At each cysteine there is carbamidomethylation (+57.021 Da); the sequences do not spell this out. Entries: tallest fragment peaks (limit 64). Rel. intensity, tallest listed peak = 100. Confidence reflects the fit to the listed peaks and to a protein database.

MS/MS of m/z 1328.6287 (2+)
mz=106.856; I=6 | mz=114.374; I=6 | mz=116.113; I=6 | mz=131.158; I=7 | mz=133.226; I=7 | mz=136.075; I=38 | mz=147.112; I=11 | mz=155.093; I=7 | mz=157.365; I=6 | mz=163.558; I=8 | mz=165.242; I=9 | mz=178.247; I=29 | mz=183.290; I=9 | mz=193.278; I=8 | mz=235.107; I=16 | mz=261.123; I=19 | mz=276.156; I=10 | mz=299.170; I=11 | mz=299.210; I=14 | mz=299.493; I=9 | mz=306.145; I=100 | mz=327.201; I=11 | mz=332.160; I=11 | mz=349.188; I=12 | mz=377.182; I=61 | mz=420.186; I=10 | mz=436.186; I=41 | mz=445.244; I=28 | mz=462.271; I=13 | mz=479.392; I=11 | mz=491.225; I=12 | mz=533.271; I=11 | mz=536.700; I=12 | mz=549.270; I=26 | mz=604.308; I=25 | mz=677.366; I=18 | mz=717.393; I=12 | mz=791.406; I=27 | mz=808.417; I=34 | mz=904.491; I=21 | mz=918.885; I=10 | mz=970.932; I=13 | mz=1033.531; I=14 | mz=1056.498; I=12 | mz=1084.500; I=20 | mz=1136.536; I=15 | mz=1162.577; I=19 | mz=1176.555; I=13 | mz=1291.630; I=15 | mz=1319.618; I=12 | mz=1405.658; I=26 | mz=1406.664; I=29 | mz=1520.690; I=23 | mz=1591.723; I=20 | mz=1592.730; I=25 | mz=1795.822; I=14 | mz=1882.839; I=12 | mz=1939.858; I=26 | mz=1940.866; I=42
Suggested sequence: AAYALGGLGSGFADNEEELNKLCEK [firm]
Modifications: only the fixed ones
Chemical formula: C114H178N30O41S
Monoisotopic mass: 2655.2486 Da
Precursor error: -2.2 ppm
Bond coverage: 19 of 24
Observed mass: 2655.243 Da
Residues the ladder does not order: A1-Y3, L5-G7, G11-F12
Interpreted peaks: 136.075 Y immonium; 147.112 y1; 235.107 int AY; 276.156 y2; 299.170 int ALGG; 306.145 b3; 349.188 a4; 377.182 b4; 436.186 y3; 549.270 y4; 604.308 b7; 677.366 y5; 717.393 b8; 791.406 y6; 904.491 y7; 1033.531 y8; 1162.577 y9; 1291.630 y10; 1319.618 parent-H2O++; 1405.658 y11; 1406.664 y11 isotope; 1520.690 y12; 1591.723 y13; 1592.730 y13 isotope; 1795.822 y15; 1882.839 y16; 1939.858 y17; 1940.866 y17 isotope

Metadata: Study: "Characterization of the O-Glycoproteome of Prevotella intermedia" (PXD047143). The sample originates from Prevotella intermedia ATCC 25611 = DSM 20706. Sample details: strain: ATCC 25611. The proteins had been digested by trypsin. The instrument in this experiment was Orbitrap Fusion Lumos.